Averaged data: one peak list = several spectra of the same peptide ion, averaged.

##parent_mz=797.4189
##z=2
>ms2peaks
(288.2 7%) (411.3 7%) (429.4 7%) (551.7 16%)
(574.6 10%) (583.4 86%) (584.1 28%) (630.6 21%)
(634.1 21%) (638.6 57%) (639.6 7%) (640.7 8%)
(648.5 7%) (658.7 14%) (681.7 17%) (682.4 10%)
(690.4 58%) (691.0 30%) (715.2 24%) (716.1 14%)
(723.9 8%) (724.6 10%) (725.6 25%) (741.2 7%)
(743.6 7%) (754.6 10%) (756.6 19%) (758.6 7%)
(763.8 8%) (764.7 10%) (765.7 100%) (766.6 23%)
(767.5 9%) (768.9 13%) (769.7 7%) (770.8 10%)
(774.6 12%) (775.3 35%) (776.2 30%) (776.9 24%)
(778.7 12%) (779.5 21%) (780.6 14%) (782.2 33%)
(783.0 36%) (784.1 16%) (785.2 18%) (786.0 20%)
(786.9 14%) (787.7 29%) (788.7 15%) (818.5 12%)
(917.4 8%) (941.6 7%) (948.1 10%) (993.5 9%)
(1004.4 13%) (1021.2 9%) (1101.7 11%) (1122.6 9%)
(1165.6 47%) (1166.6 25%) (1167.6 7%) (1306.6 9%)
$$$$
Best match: VDLTPSYGLTM[+15.9949]KPR, probability 0.90
Modifications: oxidation on M11; Formula: C70H116N18O22S; Share of listed intensity explained: 23%; Bonds covered: 5 of 13; Taxon: Rattus norvegicus; Order not shown by the fragments: V1-D2, P5-Y7, G8-L9, T10-R14
Assignments: 411.3 (b4-18), 429.4 (b4), 583.4 (y10^2+), 634.1 (y11^2+), 648.5 (y5), 690.4 (y12^2+), 743.6 (y6-18), 758.6 (b7-18), 818.5 (y7), 1165.6 (y10), 1166.6 (y10 isotope)

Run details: Sample organism: Rattus norvegicus. Dissociation method: CID. Low-resolution MS/MS; allow 0.5 m/z on fragment masses.